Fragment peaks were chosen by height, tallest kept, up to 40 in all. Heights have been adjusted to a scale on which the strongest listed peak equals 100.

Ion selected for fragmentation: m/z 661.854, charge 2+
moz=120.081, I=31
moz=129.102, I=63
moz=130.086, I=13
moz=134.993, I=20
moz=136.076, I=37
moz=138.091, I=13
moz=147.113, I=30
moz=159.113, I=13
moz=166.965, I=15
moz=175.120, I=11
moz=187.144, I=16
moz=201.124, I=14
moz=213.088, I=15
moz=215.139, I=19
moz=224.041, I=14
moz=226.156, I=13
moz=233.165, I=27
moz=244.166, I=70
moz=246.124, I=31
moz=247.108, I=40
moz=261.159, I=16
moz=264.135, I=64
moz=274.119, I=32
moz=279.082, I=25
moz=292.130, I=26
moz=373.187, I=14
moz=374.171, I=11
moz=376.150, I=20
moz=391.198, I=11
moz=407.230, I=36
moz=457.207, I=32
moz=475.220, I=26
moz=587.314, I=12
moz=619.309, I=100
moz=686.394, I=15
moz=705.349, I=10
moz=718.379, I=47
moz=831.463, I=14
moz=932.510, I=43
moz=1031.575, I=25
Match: QYVTIVPDYPK
Est. probability: 0.99
Modifications: none
Monoisotopic mass: 1321.6918 Da
Share of listed intensity explained: 73%
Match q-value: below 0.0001
Organism: Bacillus subtilis
Measured neutral mass: 1321.693 Da
Peak annotations:
y1 147.113
y2 244.166
y3 407.230
y5 619.309
y6 718.379
y7 831.463
y8 932.510
y9 1031.575
b2 292.130
b3 391.198
y1-H2O 129.102
y1-NH3 130.086
y2-H2O 226.156
b2-H2O 274.119
b3-H2O 373.187
b3-NH3 374.171
b4-NH3 475.220
b5-H2O 587.314
b6-H2O 686.394
a2 264.135
int. TI-CO 187.144
int. VT 201.124
int. PD 213.088
int. TI 215.139
int. PDY 376.150
Imm-Y 136.076

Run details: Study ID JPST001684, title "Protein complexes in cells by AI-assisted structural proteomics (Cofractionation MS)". The material is from Bacillus subtilis subsp. subtilis str. 168. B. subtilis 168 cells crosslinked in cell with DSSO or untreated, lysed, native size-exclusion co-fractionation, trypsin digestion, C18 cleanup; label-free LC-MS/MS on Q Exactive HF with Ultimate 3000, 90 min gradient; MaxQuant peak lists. Sample details: strain: 168. Protease: trypsin.